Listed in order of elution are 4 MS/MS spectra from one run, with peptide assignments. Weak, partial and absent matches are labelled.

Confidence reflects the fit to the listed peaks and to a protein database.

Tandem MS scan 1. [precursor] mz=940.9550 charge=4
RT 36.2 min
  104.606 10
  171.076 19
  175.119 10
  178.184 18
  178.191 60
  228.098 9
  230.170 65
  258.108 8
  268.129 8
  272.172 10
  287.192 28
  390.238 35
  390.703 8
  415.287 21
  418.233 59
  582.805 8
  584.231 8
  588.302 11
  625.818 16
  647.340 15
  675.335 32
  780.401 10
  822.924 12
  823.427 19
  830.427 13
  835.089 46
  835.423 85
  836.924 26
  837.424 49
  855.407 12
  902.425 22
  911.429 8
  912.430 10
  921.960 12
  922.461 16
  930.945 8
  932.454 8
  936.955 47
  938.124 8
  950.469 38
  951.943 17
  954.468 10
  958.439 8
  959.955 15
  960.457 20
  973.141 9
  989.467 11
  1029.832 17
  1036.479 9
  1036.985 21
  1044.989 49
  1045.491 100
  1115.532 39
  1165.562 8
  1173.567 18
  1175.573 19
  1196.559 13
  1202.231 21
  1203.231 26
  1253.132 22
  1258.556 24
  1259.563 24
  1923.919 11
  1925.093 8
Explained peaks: 175.119 [y1] | 272.172 [y2] | 780.401 [y8] | 390.703 [y8^2] | 837.424 [y9] | 950.469 [y10] | 625.818 [y13^2] | 911.429 [y19^2] | 959.955 [y20^2] | 1044.989 [y22^2] | 835.089 [y24^3] | 287.192 [b1] | 418.233 [b2] | 588.302 [b4] | 675.335 [b5] | 902.425 [b8] | 1258.556 [b12] | 836.924 [b14^2] | 921.960 [b16^2] | 932.454 [y10-H2O] | 1036.479 [y22-NH3^2] | 390.238 [a2] | 647.340 [a5] | 228.098 [int. P(ox)GG] | 258.108 [int. P(ox)GS] | 268.129 [int. P(ox)GP] | 230.170 [tag ion] | 835.423 [y24^3 isotope] | 922.461 [b16^2 isotope] | 960.457 [y20^2 isotope] | 1036.985 [y22-NH3^2 isotope] | 1045.491 [y22^2 isotope] | 1259.563 [b12 isotope]
Proposed peptide: (tmt)-GMP(ox)GSP(ox)GGPGSDGK(tmt)P(ox)GPP(ox)GSQGESGRP(ox)GPP(ox)GPSGPR - 35% / anything else - 65%

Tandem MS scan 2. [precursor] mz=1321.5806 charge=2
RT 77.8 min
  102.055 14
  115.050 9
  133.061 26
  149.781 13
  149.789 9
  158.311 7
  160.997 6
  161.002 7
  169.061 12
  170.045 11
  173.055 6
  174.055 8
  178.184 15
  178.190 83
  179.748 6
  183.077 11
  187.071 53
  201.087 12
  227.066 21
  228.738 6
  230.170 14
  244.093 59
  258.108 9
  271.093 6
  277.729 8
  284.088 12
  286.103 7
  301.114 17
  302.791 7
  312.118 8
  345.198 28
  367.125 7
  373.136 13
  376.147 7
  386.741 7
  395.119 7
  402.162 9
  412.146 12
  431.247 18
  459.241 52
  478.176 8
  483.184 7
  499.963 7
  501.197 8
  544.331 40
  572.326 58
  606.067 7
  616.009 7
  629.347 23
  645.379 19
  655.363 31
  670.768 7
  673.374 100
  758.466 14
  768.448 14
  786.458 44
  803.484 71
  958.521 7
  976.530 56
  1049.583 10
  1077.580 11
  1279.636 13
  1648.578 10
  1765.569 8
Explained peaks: 133.061 [y1] | 376.147 [y4] | 345.198 [b1] | 459.241 [b2] | 572.326 [b3] | 673.374 [b4] | 786.458 [b5] | 976.530 [b6] | 1077.580 [b7] | 1279.636 [b9] | 115.050 [y1-H2O] | 244.093 [y2-H2O] | 301.114 [y3-H2O] | 655.363 [b4-H2O] | 768.448 [b5-H2O] | 958.521 [b6-H2O] | 431.247 [a2] | 544.331 [a3] | 645.379 [a4] | 758.466 [a5] | 1049.583 [a7] | 169.061 [int. GE-H2O] | 173.055 [int. GD] | 183.077 [int. EA-H2O] | 187.071 [int. GE] | 201.087 [int. EA] | 258.108 [int. EAG] | 373.136 [int. GDEA] | 402.162 [int. DTQG] | 102.055 [E immonium] | 230.170 [tag ion]
Proposed peptide: (tmt)-DNLTLW(kyn)TSDTQGDEAEAGEGGEN - 40% / anything else - 60%

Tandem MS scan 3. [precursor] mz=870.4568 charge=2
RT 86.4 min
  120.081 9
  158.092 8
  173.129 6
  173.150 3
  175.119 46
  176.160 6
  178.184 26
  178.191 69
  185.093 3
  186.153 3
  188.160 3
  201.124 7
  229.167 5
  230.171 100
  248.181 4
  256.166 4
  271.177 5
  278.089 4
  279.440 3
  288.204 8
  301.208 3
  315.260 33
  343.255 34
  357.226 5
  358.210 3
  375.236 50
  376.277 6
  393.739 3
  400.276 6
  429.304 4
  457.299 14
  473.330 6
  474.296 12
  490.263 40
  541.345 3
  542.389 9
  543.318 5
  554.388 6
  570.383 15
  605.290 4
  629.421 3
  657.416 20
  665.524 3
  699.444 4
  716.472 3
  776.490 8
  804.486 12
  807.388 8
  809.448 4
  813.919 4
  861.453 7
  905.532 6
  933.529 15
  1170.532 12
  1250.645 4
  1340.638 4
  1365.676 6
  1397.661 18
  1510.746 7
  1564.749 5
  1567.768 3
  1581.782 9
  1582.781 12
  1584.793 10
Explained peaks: 175.119 [y1] | 288.204 [y2] | 375.236 [y3] | 490.263 [y4] | 605.290 [y5] | 807.388 [y7] | 1170.532 [y10] | 1340.638 [y12] | 1397.661 [y13] | 343.255 [b1] | 400.276 [b2] | 457.299 [b3] | 570.383 [b4] | 657.416 [b5] | 804.486 [b6] | 933.529 [b7] | 1250.645 [b10] | 1365.676 [b11] | 158.092 [y1-NH3] | 271.177 [y2-NH3] | 357.226 [y3-H2O] | 358.210 [y3-NH3] | 315.260 [a1] | 429.304 [a3] | 542.389 [a4] | 629.421 [a5] | 776.490 [a6] | 905.532 [a7] | 861.453 [precursor-H2O^2] | 173.129 [int. LS-CO] | 201.124 [int. LS] | 120.081 [F immonium] | 230.171 [tag ion]
Proposed peptide: (tmt)-IGGLSFETTDDSLR - 99%
Mass error: +2.9 ppm
Organism: Homo sapiens
Cleavage: one end was not made by the enzyme
Residues whose order the peaks leave open: none

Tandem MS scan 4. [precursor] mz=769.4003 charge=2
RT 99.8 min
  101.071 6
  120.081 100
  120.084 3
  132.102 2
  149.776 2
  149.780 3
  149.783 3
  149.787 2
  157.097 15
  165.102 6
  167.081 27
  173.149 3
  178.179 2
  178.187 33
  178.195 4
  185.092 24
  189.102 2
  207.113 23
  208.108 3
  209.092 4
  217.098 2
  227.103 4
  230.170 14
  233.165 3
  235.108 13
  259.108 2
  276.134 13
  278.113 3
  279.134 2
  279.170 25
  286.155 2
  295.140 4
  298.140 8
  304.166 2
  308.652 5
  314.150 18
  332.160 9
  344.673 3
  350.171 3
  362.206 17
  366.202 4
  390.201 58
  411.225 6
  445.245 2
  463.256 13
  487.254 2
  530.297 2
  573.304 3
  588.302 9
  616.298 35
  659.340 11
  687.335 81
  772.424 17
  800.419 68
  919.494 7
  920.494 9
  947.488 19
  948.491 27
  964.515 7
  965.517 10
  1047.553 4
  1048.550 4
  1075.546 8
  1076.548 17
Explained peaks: 132.102 [y1] | 279.170 [y2] | 366.202 [y3] | 463.256 [y4] | 390.201 [b1] | 487.254 [b2] | 616.298 [b3] | 687.335 [b4] | 800.419 [b5] | 947.488 [b6] | 1075.546 [b7] | 445.245 [y4-H2O] | 573.304 [y5-H2O] | 362.206 [a1] | 588.302 [a3] | 659.340 [a4] | 772.424 [a5] | 919.494 [a6] | 1047.553 [a7] | 157.097 [int. PS-CO] | 167.081 [int. PS-H2O] | 185.092 [int. PS] | 207.113 [int. SF-CO] | 209.092 [int. PE-H2O] | 217.098 [int. SF-H2O] | 227.103 [int. PE] | 235.108 [int. SF] | 276.134 [int. FQ] | 298.140 [int. PEA] | 314.150 [int. PSF-H2O] | 332.160 [int. PSF] | 411.225 [int. PEAL] | 101.071 [Q immonium] | 120.081 [F immonium] | 230.170 [tag ion] | 1048.550 [a7 isotope]
Proposed peptide: (tmt)-C(cam)PEALFQPSFL - 70% / (tmt)-C(cam)PEAIFQPSFL - 30%

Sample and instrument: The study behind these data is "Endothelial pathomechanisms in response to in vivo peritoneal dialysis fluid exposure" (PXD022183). The specimen is from Homo sapiens. Micro-dissected arteriolar rings lysed in urea/thiourea/CHAPS buffer, FASP tryptic digestion, TMT 10-plex labelling, pooled, high-pH reverse-phase offline fractionation, low-pH nano-LC-MS/MS with data-dependent top-15 HCD on Orbitrap. Proteolysis: trypsin. Instrument = Q Exactive; fragmentation = HCD.